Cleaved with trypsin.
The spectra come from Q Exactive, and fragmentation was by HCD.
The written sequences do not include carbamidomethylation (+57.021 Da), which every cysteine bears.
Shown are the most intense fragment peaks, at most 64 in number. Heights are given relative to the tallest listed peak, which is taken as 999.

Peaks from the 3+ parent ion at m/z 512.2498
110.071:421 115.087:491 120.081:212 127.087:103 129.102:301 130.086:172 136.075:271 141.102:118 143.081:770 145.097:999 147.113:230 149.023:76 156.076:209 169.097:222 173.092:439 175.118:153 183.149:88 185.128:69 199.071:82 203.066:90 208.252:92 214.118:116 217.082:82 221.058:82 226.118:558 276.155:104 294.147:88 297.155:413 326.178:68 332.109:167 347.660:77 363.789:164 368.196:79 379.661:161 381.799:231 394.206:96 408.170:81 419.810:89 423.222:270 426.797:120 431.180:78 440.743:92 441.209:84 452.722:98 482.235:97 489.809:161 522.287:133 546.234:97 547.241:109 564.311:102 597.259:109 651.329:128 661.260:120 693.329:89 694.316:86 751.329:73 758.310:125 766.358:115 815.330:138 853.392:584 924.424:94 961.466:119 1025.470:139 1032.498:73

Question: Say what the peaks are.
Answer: y1 +K = 147.113, y2 +M[Oxidation] = 294.147, y4 +DH = 546.234, y5 +N[Deamidated] = 661.260, y6 +P = 758.310, y6^2 = 379.661, y7 +G = 815.330, y7^2 = 408.170, y9 +PL = 1025.470, y12^3 +PQA = 441.209, b2 +AA = 143.081, b3 +A = 214.118, y1-H2O = 129.102, y1-NH3 = 130.086, y4-CH4SO = 482.235, y5-CH4SO = 597.259, y6-CH4SO = 694.316, y6-CH4SO^2 = 347.660, y9-CH4SO = 961.466, a2 = 115.087, int. APQ = 297.155, int. PQAP = 394.206, int. PQAPLG = 564.311, imm. H = 110.071

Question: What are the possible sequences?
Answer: AAAPQAPLGPN[Deamidated]DHM[Oxidation]K
Confidence in the match: confident